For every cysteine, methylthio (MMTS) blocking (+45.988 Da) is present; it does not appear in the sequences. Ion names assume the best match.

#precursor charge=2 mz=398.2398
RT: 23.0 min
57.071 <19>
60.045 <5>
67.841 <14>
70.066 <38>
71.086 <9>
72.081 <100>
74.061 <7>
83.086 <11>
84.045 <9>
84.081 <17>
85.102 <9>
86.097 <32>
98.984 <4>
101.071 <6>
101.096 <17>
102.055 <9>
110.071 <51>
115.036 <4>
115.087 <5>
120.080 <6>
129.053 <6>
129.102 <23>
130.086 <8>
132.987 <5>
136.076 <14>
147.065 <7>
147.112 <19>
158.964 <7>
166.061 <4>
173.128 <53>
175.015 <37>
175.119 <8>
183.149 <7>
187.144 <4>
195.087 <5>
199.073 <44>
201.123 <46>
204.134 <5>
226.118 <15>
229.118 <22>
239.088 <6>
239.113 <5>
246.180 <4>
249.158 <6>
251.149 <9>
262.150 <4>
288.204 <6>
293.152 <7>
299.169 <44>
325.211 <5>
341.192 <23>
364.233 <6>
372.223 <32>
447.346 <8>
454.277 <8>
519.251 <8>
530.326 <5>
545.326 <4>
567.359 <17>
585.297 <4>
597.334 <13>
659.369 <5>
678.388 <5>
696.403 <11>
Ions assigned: [(147.112, "y1 +K"), (204.134, "y2 +G"), (341.192, "y3 +H"), (454.277, "y4 +I"), (567.359, "y5 +L"), (696.403, "y6 +E"), (229.118, "b2 +VE"), (129.102, "y1-H2O"), (130.086, "y1-NH3"), (678.388, "y6-H2O"), (201.123, "a2"), (364.233, "LIH internal"), (72.081, "imm(V)"), (84.045, "imm(E-H2O)"), (84.081, "imm(K-NH3)"), (86.097, "imm(L/I)"), (102.055, "imm(E)"), (110.071, "imm(H)")]
Sequences that fit:
- VELIHGK (almost certain, 99%)
Mods: none | Monoisotopic mass: 794.4650 Da | Cleavages seen: 6 of 6 | Protein match: Cytoskeleton-associated protein 5 (CKAP5, Q14008) | Location: 497-503 | Residues the ladder does not order: none

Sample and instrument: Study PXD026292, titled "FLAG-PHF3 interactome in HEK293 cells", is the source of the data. Sample: Homo sapiens. The study identifies PHF3 as a reader of the phosphorylated RNA polymerase II C-terminal domain and a regulator of transcription and mRNA stability. This dataset maps the PHF3 interactome: FLAG-tagged PHF3 was transiently expressed in HEK293T cells and immunoprecipitated with anti-FLAG beads, with empty-vector immunoprecipitations as controls, across several independent experiments. Anti-FLAG M2 immunoprecipitation from transfected HEK293T lysates, glycine elution, reduction/alkylation, trypsin digest, C18 StageTip desalting; nanoLC (PepMap C18, 120 min gradient) on Q Exactive, data-dependent top-12 MS/MS. The sample: strain: HEK293T; material: cells (anti-FLAG immunoprecipitate); time: 48 h after transfection; extract: glycine eluate, trypsin digest. Digest: trypsin. Instrument and fragmentation method: Q Exactive, HCD.